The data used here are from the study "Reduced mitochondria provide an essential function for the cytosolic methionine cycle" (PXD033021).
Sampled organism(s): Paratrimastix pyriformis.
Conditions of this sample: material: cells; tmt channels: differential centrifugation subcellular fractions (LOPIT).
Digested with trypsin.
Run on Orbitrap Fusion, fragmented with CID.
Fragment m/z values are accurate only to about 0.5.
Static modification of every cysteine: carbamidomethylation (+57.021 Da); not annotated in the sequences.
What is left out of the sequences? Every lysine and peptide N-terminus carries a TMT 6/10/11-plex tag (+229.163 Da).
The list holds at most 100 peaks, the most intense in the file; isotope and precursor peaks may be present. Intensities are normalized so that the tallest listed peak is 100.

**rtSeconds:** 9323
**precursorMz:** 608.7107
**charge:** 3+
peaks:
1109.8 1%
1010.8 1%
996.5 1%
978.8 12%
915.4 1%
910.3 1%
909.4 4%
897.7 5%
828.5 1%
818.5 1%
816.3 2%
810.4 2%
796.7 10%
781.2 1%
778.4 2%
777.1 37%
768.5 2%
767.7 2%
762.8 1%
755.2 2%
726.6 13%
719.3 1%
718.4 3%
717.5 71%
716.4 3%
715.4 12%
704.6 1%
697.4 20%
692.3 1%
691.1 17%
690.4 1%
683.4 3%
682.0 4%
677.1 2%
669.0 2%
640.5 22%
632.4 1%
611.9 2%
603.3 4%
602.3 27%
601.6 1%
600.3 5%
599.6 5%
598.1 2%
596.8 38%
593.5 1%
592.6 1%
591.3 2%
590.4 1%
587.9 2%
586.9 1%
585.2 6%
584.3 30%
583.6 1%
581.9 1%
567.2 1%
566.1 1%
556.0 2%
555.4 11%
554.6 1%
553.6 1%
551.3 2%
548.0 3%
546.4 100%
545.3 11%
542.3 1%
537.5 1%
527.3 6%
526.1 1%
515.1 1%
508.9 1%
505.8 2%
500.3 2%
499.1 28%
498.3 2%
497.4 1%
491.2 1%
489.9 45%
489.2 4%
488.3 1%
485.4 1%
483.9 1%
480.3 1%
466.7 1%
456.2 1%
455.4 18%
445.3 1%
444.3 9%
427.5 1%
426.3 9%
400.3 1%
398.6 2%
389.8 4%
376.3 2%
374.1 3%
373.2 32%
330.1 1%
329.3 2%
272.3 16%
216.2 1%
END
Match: AVVPSLISLIGTATPR (0.99)
Precursor error: +1.1 ppm | Intensity explained: 78% | Bonds covered: 10 of 15 | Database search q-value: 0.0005 | Species: Paratrimastix pyriformis | Precursor neutral mass: 1823.110 Da | Specificity: one end was not made by the enzyme | Order not fixed by the main ion series: A1-S5, P15-R16
Annotation: 546.4 -> b9-H2O++, 717.5 -> b13-H2O++, 489.9 -> b8-H2O++, 777.1 -> b14++, 373.2 -> y3, 584.3 -> y6-H2O, 499.1 -> b8++, 602.3 -> y6, 640.5 -> b11++, 697.4 -> y7-H2O, 455.4 -> b7++, 691.1 -> b12++, 272.3 -> y2, 726.6 -> b13++, 715.4 -> y7, 545.3 -> y5, 555.4 -> b9++, 796.7 -> b6, 426.3 -> y4-H2O, 444.3 -> y4, 527.3 -> y5-H2O, 585.2 -> y6-H2O 13C, 909.4 -> b7, 603.3 -> y6 13C, 682.0 -> b12-H2O++, 374.1 -> y3 13C, 683.4 -> b5, 716.4 -> y7 13C, 778.4 -> b6-H2O, 910.3 -> b7 13C, 445.3 -> y4 13C, 427.5 -> y4-H2O 13C